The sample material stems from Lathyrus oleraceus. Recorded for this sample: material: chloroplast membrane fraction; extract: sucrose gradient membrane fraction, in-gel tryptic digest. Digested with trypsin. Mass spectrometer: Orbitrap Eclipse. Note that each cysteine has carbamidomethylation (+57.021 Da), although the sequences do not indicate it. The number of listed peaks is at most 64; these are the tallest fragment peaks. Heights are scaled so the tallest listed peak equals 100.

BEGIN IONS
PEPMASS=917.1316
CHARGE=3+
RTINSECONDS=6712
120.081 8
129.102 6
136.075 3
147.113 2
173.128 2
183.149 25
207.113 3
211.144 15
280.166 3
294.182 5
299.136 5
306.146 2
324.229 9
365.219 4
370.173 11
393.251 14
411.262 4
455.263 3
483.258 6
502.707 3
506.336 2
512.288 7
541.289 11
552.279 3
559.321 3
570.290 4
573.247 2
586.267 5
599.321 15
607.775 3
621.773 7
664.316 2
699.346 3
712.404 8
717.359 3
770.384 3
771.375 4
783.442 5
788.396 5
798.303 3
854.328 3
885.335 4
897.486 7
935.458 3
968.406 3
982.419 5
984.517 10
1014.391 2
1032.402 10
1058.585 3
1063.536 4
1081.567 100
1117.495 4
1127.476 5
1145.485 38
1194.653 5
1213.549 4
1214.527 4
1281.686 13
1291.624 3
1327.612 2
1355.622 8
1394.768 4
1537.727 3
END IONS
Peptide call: YKDDEM(+15.99)SFLPILSLPSNALSFAFK, 0.99
Chemical formula: C128H193N27O38S
Share of listed intensity explained: 81%
Backbone bonds with an ion: 18 of 23
Precursor neutral mass: 2748.373 Da
Order not fixed by the main ion series: Y1-M6
Labelled peaks:
m/z 120.081: immonium F
m/z 129.102: y1-H2O
m/z 136.075: immonium Y
m/z 147.113: y1
m/z 183.149: int. LP-CO
m/z 211.144: int. LP
m/z 294.182: y2
m/z 299.136: int. PSN
m/z 306.146: int. SFA
m/z 324.229: int. LPI
m/z 365.219: y3
m/z 370.173: int. PSNA
m/z 411.262: int. PILS
m/z 483.258: int. PSNAL
m/z 512.288: y4
m/z 541.289: y10^2
m/z 570.290: int. PSNALS
m/z 573.247: b9^2
m/z 599.321: y5
m/z 621.773: b10^2
m/z 712.404: y6
m/z 783.442: y7
m/z 798.303: b6
m/z 885.335: b7
m/z 897.486: y8
m/z 968.406: b8-CH4SO
m/z 984.517: y9
m/z 1014.391: b8-H2O
m/z 1032.402: b8
m/z 1081.567: y10
m/z 1117.495: a9
m/z 1127.476: b9-H2O
m/z 1145.485: b9
m/z 1194.653: y11
m/z 1281.686: y12
m/z 1291.624: b11-CH4SO
m/z 1355.622: b11
m/z 1394.768: y13
m/z 1537.727: b13-H2O